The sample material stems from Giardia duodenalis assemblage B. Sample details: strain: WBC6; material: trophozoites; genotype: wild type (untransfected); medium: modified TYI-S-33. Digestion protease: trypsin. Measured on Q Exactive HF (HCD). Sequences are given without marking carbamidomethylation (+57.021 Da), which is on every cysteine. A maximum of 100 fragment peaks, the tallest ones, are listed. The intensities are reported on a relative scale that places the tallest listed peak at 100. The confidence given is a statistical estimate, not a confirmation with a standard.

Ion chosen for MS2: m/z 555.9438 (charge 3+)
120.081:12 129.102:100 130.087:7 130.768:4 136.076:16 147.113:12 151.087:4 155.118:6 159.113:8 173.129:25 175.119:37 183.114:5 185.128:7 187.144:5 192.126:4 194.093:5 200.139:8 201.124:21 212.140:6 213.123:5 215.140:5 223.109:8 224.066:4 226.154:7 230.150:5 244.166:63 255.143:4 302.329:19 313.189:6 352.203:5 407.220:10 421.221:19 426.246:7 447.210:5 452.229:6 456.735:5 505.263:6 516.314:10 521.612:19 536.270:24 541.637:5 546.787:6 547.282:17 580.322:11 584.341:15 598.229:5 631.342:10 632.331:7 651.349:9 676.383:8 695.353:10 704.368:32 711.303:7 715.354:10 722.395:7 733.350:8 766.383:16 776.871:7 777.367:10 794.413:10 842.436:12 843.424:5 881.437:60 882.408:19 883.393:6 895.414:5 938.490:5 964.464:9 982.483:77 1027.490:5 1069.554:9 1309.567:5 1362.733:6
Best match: LSSDGHNLSGNPSGVPK, very high
Modifications: none; Chemical formula: C69H112N22O26; Precursor mass error: -1.3 ppm; Explained intensity: 34%; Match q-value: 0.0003
Fragment matches: 129.102 = y1-H2O | 130.087 = y1-NH3 | 147.113 = y1 | 173.129 = a2 | 183.114 = b2-H2O | 201.124 = b2 | 226.154 = y2-H2O | 244.166 = y2 | 447.210 = b9-H2O++ | 584.341 = y6 | 632.331 = y13++ | 711.303 = b7 | 733.350 = y15++ | 776.871 = y16++ | 777.367 = y16++ isotope | 842.436 = y9 | 938.490 = y10-NH3 | 1069.554 = y11
Probable second peptide in the scan: KTSYDEIVR/2 at m/z 555.79, with 175.119 = y1 | 230.150 = b2 | 516.314 = y4 | 631.342 = y5 | 881.437 = y7 | 982.483 = y8